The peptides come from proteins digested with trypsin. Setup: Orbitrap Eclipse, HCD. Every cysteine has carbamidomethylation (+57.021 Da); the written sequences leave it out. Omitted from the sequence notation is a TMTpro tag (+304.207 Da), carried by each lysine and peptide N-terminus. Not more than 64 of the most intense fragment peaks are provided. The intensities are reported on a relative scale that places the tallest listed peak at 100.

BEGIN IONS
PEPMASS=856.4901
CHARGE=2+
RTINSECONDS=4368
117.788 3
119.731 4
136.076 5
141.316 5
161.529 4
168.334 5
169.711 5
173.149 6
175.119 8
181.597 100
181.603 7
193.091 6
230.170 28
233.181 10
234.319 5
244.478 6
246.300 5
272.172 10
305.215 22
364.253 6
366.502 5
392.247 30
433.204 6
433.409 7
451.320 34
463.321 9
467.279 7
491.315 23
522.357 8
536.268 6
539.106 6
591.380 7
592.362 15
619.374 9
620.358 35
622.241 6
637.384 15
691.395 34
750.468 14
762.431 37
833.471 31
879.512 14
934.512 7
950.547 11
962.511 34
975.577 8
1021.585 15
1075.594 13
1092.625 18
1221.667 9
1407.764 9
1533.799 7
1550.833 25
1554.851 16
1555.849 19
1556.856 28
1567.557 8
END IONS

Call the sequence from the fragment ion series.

With m/z 856.4901 and charge 2+, the precursor has a neutral mass of 1710.966 Da.

y ions read from the C-terminal end; the starting point is water plus a proton (19.018):
y1 451.320: +432.302 = K(+304.21)
y2 522.357: +71.037 = A
y3 637.384: +115.027 = possibly D
y4 750.468: +113.084 = L/I
y5 879.512: +129.044 = E
y6 950.547: +71.035 = A
y7 1021.585: +71.038 = A
y8 1092.625: +71.040 = A
y9 1221.667: +129.042 = E
Intact peptide (MH+) less the final y ion: 490.31 = perhaps W, or S + V, after taking off the terminal +304.21 (order unknown)

b series read N-terminus first; origin at a proton (1.007):
b1 392.247: +391.240 = S with the terminal +304.21
b2 491.315: +99.068 = V
b3 620.358: +129.043 = E
b4 691.395: +71.037 = A
b5 762.431: +71.036 = A
b6 833.471: +71.040 = A
b7 962.511: +129.040 = E
b8 1075.594: +113.083 = L/I
Last b ion to whole peptide (MH+, less water): 618.37 = perhaps K(+304.21) + W (order unknown)

These steps get as far as SVEAAAEL[115.027]AK, leaving the gaps open. I and L are not distinguished.

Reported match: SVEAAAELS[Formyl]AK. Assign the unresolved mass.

S[Formyl] weighs 115.027, for the gap of 115.027.
Total: 1710.965 Da calculated, 1710.966 Da from the precursor.

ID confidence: 90%
Peak identities:
305.22 → intact tag
364.25 → a1
392.25 → b1
451.32 → y1
463.32 → a2
491.32 → b2
522.36 → y2
592.36 → a3
619.37 → y3-H2O
620.36 → b3
637.38 → y3
691.40 → b4
750.47 → y4
762.43 → b5
833.47 → b6
879.51 → y5
934.51 → a7
950.55 → y6
962.51 → b7
1021.59 → y7
1075.59 → b8
1092.63 → y8
1221.67 → y9